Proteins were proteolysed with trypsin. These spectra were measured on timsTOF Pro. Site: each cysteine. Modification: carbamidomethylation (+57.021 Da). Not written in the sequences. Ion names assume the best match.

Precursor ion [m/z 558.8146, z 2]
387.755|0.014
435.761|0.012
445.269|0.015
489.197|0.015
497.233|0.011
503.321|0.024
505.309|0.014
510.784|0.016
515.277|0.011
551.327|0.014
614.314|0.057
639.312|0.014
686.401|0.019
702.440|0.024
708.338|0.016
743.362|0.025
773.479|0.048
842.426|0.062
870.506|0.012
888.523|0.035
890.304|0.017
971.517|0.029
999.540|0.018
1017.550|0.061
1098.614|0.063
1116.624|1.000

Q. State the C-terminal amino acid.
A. Lysine, written K.

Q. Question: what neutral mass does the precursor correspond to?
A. Take the m/z, subtract 1.00728, multiply what remains by 2, and you get 1115.615 Da.

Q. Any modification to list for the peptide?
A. The answer is no.

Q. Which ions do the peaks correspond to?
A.
y4 503.321
y6 702.440
y7 773.479
y8 888.523
y9 1017.550
b6 614.314
b7 743.362
b8 842.426
y8-H2O 870.506
y8-H2O++ 435.761
y9-H2O 999.540
precursor 1116.624

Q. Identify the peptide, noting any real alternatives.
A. VEDAAKEVKK (prob. 99%)

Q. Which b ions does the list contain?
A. b6, b7 and b8.